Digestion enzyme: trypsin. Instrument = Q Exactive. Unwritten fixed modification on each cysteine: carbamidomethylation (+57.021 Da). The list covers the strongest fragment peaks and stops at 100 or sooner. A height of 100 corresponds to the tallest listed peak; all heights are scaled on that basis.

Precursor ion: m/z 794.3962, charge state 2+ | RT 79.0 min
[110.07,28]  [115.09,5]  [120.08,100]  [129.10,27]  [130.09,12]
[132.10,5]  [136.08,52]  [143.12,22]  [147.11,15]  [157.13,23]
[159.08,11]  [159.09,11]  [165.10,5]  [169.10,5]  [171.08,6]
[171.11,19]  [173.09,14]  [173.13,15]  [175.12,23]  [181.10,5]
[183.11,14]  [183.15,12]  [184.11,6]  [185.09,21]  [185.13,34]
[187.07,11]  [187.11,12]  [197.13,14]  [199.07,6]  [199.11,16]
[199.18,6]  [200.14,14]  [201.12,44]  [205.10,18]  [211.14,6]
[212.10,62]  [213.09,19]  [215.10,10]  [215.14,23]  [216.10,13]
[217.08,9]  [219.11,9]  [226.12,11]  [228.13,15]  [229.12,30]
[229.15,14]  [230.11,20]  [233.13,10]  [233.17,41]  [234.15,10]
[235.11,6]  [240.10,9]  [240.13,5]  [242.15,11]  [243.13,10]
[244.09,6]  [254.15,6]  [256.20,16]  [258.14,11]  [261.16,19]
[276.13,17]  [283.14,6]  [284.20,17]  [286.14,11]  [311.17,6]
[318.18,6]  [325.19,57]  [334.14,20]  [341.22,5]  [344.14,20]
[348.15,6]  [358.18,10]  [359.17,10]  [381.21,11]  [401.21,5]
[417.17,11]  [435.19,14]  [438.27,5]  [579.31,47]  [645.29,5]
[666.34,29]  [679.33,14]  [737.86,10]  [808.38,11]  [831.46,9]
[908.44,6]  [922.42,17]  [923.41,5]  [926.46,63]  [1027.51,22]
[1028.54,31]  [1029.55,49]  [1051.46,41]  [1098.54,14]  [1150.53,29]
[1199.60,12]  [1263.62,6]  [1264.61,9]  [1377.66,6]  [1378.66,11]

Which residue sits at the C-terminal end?
R (arginine).

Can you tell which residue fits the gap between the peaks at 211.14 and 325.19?
The interval measures 114.05 and matches asparagine (N), residue mass 114.04.

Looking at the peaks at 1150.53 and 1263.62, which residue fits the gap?
It works out to 113.09, which fits leucine or isoleucine (L/I) (residue mass 113.08).

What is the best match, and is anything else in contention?
IPNLVENEGYHFR
Estimated confidence: near certain

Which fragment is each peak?
175.12: y1, 679.33: y5, 808.38: y6, 922.42: y7, 1051.46: y8, 1150.53: y9, 1263.62: y10, 1377.66: y11, 737.86: y12++, 211.14: b2, 325.19: b3, 438.27: b4, 183.15: a2, 110.07: H immonium, 120.08: F immonium, 136.08: Y immonium

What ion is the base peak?
For m/z 120.08, the assignment is F immonium: the immonium ion of phenylalanine.